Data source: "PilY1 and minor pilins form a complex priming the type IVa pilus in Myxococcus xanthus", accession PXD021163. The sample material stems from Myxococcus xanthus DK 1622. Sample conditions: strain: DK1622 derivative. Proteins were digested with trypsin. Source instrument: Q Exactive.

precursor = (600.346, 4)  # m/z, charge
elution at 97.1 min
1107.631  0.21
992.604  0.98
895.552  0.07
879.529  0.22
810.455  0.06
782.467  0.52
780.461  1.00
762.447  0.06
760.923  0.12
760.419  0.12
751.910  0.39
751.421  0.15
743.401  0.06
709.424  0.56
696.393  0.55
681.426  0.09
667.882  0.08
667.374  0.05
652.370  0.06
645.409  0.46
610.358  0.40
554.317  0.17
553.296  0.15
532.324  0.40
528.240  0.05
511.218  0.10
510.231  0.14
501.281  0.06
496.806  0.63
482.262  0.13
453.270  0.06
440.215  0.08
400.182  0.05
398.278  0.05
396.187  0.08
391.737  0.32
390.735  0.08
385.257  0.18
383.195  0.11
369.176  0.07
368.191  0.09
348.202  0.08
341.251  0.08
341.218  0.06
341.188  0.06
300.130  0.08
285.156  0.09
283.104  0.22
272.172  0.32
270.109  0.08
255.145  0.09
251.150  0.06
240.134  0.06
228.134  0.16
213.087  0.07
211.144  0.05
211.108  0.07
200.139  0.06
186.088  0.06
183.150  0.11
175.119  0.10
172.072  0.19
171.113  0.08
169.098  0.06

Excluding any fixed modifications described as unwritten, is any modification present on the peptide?
Negative.

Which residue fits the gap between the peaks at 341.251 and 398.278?
A difference of 57.027 is observed; it matches glycine (G), residue mass 57.021.

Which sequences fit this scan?
KVLGPDVAVQGNLDPLHLFLPR
Match confidence: almost certain, 99%

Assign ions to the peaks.
171.113 (internal LG) | 172.072 (internal GN) | 175.119 (y(1)) | 186.088 (internal QG) | 200.139 (internal VQ-CO) | 211.144 (b(2)-NH3) | 213.087 (internal PD) | 228.134 (internal VQ) | 251.150 (internal LH) | 255.145 (y(2)-NH3) | 270.109 (internal GPD) | 272.172 (y(2)) | 285.156 (internal VQG) | 300.130 (internal QGN) | 341.251 (b(3)) | 348.202 (internal PLH) | 369.176 (internal GPDV) | 383.195 (internal LGPD) | 385.257 (y(3)) | 390.735 (b(8)^2) | 391.737 (y(6)^2) | 398.278 (b(4)) | 400.182 (internal GNLD) | 440.215 (internal NLDP) | 482.262 (internal PDVAV) | 496.806 (y(8)^2) | 532.324 (y(4)) | 554.317 (y(9)^2) | 610.358 (b(6)) | 645.409 (y(5)) | 667.882 (y(11)^2) | 681.426 (a(7)) | 696.393 (y(12)^2) | 709.424 (b(7)) | 743.401 (b(15)-H2O^2) | 751.421 (y(13)-H2O^2) | 751.910 (y(13)-NH3^2) | 760.419 (y(13)^2) | 760.923 (y(13)^2 13C) | 762.447 (b(8)-H2O) | 780.461 (b(8)) | 782.467 (y(6)) | 879.529 (b(9)) | 895.552 (y(7)) | 992.604 (y(8)) | 1107.631 (y(9))

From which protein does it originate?
Uroporphyrinogen decarboxylase (hemE, Q1D1F0), residues 270 to 291.

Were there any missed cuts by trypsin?
missed=1; after K1.

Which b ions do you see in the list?
b3, b4, b6, b7, b8 and b9.

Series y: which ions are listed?
y1, y2, y3, y4, y5, y6, y7, y8, y9, y11, y12 and y13.